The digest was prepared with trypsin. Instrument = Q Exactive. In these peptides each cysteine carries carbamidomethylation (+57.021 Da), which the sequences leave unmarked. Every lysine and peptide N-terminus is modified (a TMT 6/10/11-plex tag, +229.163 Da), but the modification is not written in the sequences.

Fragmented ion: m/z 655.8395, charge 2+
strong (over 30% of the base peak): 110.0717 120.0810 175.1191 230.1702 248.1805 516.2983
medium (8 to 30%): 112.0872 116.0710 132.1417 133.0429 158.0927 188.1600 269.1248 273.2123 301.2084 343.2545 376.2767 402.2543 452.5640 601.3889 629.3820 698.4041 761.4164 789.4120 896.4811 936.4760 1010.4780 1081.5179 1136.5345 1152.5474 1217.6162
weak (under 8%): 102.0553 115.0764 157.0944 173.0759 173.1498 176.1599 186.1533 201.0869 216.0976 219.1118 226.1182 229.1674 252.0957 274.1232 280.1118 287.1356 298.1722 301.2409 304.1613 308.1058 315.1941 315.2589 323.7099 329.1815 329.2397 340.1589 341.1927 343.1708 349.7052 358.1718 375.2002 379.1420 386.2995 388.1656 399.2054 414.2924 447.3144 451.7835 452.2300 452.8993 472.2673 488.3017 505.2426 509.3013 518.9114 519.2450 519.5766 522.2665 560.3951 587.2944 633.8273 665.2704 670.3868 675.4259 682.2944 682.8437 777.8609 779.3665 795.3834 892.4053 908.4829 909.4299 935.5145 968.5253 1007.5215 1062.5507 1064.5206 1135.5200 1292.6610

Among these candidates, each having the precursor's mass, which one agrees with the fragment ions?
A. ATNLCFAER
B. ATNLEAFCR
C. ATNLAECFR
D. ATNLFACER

A

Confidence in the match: secure
Fragment matches: imm(E) = 102.0553 | imm(R-NH3) = 112.0872 | imm(F) = 120.0810 | imm(C(cam)) = 133.0429 | y1-NH3 = 158.0927 | y1 = 175.1191 | cleaved tag = 230.1702 | a1 = 273.2123 | y2-NH3 = 287.1356 | b1 = 301.2084 | y2 = 304.1613 | internal-TNL = 329.1815 | y3-NH3 = 358.1718 | y3 = 375.2002 | internal-CFA = 379.1420 | internal-NLC = 388.1656 | b2 = 402.2543 | a3 = 488.3017 | y4-NH3 = 505.2426 | b3 = 516.2983 | y4 = 522.2665 | a4 = 601.3889 | b4 = 629.3820 | y5-NH3 = 665.2704 | y5 = 682.2944 | a5 = 761.4164 | b5 = 789.4120 | y6 = 795.3834 | y7-NH3 = 892.4053 | a6 = 908.4829 | y7 = 909.4299 | b6 = 936.4760 | b7 = 1007.5215 | y8 = 1010.4780